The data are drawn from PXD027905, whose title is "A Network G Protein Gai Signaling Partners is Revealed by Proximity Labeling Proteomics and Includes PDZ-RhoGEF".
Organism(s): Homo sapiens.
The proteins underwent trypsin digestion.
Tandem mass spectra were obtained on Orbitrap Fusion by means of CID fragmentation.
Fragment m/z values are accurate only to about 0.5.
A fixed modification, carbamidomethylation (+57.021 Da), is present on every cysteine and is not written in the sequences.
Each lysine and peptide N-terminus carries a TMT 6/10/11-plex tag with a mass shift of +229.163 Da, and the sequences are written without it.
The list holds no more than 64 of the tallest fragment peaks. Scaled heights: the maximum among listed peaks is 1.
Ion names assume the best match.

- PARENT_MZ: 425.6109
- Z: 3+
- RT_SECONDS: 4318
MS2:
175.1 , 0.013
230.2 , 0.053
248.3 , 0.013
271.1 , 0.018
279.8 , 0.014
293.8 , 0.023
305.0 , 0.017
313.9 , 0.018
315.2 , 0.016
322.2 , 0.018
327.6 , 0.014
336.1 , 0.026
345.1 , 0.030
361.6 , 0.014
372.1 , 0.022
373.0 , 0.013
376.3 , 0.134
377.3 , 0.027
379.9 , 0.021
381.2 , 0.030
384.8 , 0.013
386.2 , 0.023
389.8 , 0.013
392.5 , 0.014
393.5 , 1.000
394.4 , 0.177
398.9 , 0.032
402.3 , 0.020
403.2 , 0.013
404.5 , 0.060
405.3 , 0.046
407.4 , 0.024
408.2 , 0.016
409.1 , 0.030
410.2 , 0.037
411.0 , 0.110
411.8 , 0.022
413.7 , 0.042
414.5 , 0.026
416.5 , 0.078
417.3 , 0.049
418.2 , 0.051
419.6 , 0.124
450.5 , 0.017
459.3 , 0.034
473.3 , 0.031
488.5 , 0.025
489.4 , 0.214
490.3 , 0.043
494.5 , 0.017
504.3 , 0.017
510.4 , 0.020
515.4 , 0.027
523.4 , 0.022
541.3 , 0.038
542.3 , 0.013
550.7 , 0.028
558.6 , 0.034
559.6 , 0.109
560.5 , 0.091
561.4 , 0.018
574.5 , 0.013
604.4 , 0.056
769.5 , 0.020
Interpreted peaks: 376.3 is y1 | 489.4 is y2 | 604.4 is y3 | 386.2 is b1 | 393.5 is b5++ | 541.3 is b3-NH3 | 419.6 is precursor-H2O+++ | 377.3 is y1 iso1 | 490.3 is y2 iso1 | 542.3 is b3-NH3 iso1
Best candidate: RATIDIK
Estimated probability: 99%
Molecular formula: C51[13C]8H105N13[15N]2O15
Calculated mass: 1273.8124 Da
Error: -1.2 ppm
Explained intensity: 49%
Bond coverage: 4 of 6
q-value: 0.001
Source protein: Girdin (CCDC88A, Q3V6T2)
Neutral mass: 1273.811 Da
Residues the ladder does not order: A2-I4